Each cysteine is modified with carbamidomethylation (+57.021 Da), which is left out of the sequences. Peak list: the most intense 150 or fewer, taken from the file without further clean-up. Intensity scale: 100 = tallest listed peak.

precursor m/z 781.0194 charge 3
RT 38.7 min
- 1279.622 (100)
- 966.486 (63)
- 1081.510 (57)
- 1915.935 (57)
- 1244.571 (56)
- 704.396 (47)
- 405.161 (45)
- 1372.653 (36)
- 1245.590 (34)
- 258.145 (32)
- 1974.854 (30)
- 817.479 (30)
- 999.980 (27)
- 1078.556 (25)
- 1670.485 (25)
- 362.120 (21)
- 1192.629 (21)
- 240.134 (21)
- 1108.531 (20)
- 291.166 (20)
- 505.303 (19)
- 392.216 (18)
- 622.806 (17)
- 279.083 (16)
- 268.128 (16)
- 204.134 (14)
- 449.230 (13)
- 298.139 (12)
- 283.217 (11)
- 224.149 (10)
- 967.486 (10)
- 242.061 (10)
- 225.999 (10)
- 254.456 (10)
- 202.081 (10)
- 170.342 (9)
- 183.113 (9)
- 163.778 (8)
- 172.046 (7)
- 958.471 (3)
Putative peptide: M[Oxidation]MM[Oxidation]TSGQAVKYDGALDCFRK - low; or MM[Oxidation]M[Oxidation]TSGQAVKYDGALDCFRK - low
Observed mass: 2340.036 Da
Explained peaks for the first candidate: b2+ (279.083); b3-CH4SO+ (362.120); y17++ (958.471); y8+ (966.486); y8+ iso1 (967.486); y9+ (1081.510); y10+ (1244.571); y17+ (1915.935); b18-CH4SO+ (1974.854)

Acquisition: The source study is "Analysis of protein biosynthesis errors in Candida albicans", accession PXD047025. The sample was sourced from Candida albicans. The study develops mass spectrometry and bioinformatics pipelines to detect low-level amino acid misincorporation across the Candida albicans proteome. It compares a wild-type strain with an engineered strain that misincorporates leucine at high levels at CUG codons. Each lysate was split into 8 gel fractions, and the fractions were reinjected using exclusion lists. Experimental condition: strain: T0; genotype: wild type; material: cells; medium: YPD; time: exponential phase (OD 1.0-1.5). Protease used: trypsin. Source instrument: Q Exactive.